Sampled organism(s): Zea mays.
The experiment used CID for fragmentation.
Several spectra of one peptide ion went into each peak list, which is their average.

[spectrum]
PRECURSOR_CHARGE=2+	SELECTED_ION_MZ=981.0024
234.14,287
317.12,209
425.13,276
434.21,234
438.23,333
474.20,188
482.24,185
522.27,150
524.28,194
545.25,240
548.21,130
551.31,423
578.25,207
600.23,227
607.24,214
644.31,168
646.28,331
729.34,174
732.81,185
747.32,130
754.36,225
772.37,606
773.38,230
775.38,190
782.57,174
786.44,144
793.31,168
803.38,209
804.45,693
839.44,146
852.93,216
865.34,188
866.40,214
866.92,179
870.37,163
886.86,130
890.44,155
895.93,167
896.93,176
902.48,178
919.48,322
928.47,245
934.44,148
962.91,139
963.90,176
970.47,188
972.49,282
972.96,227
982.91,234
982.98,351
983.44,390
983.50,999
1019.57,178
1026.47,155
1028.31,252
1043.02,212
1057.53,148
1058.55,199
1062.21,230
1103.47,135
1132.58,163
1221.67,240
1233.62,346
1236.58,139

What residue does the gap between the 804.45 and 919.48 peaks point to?
The two peaks differ by 115.03; this matches aspartate (D), residue mass 115.03.

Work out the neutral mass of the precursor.
1959.990 Da [(m/z − 1.00728) × 2].

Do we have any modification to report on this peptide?
Yes, modified as follows: deamidation on N4.

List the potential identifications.
LGSN[+0.9840]TAVQGNVDPGVLFGSK
How sure: 99%
Other contenders: none in contention

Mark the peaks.
m/z 234.14: y(2)
m/z 438.23: y(4)
m/z 474.20: b(5)
m/z 545.25: b(6)
m/z 551.31: y(5)
m/z 644.31: b(7)
m/z 754.36: b(8)-H2O
m/z 772.37: b(8)
m/z 786.44: y(8)-H2O
m/z 804.45: y(8)
m/z 895.93: y(18)++
m/z 902.48: y(9)-NH3
m/z 919.48: y(9)
m/z 972.49: precursor-NH3++
m/z 1132.58: y(11)
m/z 1236.58: b(13)-H2O

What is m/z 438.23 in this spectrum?
The ion y(4) accounts for m/z 438.23: the last 4 residues (FGSK), charge 1+.

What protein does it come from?
Uroporphyrinogen decarboxylase, chloroplastic (LES22, O81220), residues 326 to 345.